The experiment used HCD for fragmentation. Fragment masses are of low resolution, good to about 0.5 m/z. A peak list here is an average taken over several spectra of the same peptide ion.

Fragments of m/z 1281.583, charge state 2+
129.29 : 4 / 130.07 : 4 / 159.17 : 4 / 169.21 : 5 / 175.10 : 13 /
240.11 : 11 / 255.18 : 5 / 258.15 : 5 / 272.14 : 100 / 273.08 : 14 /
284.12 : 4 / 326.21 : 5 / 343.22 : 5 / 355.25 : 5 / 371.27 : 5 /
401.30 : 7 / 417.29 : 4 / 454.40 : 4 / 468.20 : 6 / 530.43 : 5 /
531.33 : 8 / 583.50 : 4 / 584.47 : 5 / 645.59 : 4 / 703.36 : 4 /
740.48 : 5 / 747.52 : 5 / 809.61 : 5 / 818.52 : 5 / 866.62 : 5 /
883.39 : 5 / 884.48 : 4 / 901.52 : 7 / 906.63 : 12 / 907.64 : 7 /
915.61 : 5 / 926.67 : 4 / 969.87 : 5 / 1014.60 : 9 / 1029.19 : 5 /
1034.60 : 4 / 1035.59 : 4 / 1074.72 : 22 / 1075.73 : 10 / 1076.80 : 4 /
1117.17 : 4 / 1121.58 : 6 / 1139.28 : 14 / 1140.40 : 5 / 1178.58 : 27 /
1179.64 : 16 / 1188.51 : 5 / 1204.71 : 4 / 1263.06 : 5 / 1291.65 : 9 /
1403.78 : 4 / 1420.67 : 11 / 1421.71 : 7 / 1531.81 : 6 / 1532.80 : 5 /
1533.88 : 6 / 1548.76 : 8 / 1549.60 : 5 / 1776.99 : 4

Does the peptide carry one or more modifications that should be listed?
No modifications to list.

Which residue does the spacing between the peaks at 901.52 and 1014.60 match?
A residue mass of 113.08, that of leucine or isoleucine (L/I), matches the observed gap of 113.08.

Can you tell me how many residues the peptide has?
24 residues long.

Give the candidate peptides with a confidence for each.
#1 GSLLNDWDIQEIGSSEASEGSDPR [secure]

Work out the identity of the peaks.
  159.17 immonium W
  175.10 y1
  240.11 b3-H2O
  255.18 y2-NH3
  258.15 b3
  272.14 y2
  343.22 a4
  371.27 b4
  468.20 b5-NH3
  531.33 y5
  747.52 y7
  818.52 y8
  883.39 b8-H2O
  901.52 b8
  1014.60 b9
  1034.60 y10
  1121.58 y11
  1178.58 y12
  1179.64 y12 isotope
  1291.65 y13
  1420.67 y14
  1421.71 y14 isotope
  1531.81 y15-NH3
  1532.80 y15-NH3 isotope
  1548.76 y15
  1549.60 y15 isotope
  1776.99 y17

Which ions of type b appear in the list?
b3, b4, b8 and b9.

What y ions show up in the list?
y1, y2, y5, y7, y8, y10, y11, y12, y13, y14, y15 and y17.